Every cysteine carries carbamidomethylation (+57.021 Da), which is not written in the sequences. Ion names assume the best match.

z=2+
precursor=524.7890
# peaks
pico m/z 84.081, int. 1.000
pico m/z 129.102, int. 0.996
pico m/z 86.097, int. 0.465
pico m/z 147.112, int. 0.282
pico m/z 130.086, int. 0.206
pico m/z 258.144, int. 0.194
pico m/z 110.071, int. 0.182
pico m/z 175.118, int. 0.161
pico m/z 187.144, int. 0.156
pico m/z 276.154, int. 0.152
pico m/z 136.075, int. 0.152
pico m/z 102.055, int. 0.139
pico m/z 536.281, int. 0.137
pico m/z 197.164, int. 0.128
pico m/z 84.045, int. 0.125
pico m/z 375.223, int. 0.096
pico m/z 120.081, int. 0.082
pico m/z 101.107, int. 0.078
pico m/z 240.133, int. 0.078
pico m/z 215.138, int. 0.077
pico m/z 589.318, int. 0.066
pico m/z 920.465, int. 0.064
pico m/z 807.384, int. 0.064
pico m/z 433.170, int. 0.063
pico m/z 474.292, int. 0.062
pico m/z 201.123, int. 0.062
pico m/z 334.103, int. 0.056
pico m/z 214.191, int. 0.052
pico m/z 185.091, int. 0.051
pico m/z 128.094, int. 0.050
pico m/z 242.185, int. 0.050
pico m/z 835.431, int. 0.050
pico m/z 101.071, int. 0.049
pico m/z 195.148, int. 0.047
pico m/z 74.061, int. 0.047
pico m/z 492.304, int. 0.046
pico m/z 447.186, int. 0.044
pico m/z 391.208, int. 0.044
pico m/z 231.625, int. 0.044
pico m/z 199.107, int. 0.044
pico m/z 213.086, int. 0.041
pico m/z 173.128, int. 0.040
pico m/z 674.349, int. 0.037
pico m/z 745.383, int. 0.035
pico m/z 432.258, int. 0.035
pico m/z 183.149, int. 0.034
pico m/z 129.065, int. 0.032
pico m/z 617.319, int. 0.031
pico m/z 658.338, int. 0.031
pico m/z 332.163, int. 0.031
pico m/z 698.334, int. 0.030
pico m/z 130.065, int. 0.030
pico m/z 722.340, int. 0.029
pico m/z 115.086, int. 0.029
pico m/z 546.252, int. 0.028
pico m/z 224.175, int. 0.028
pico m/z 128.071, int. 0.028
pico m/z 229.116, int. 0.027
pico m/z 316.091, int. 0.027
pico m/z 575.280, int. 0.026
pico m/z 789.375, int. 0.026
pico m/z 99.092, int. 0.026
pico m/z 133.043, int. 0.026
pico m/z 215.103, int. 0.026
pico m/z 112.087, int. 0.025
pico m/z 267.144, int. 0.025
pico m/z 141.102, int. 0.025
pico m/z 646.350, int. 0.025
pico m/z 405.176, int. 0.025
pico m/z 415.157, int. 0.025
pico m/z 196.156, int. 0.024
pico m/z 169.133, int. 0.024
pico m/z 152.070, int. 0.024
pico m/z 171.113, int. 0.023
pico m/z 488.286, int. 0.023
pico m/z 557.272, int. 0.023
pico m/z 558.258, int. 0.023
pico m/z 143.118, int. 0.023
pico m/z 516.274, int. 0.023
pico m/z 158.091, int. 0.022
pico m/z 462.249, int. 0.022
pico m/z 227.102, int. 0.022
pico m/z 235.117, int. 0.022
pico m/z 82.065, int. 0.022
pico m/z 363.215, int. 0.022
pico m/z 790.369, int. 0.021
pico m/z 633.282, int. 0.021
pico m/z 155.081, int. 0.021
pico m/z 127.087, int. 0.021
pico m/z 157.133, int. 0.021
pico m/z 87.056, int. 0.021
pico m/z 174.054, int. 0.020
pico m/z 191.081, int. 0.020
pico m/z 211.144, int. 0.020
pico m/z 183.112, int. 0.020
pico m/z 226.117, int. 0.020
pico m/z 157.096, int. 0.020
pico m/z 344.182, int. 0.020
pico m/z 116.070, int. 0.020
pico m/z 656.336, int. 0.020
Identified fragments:
147.11 y1 +K
276.15 y2 +E
375.22 y3 +V
474.29 y4 +V
589.32 y5 +D
807.38 y6 +W(diox)
920.47 y7 +I
242.19 b2 +KI
575.28 b4 +W(diox)D
674.35 b5 +V
129.10 y1-H2O
130.09 y1-NH3
258.14 y2-H2O
789.38 y6-H2O
224.18 b2-H2O
557.27 b4-H2O
558.26 b4-NH3
656.34 b5-H2O
101.11 a1
214.19 a2
432.26 a3
646.35 a5
516.27 parent-NH3++
433.17 W(diox)DV internal
447.19 IW(diox)D internal
546.25 IW(diox)DV internal
84.05 immonium E-H2O
84.08 immonium K-NH3
86.10 immonium L/I
102.06 immonium E
Suggested sequence: KIW(diox)DVVEK
Match probability: 90%
Close rivals: none in contention
Modifications: dioxidation on W3
Elemental formula: C48H77N11O15
Theoretical neutral mass: 1047.5601 Da
Precursor error: +3.2 ppm
Share of listed intensity explained: 60%
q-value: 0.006
Source protein: Complement C3 (C3, Q2UVX4)
Position in protein: 613-620
Protein's organism: Bos taurus
Neutral mass: 1047.563 Da

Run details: Species listed for the study: Aedes aegypti and Dengue virus. For digestion, trypsin was used.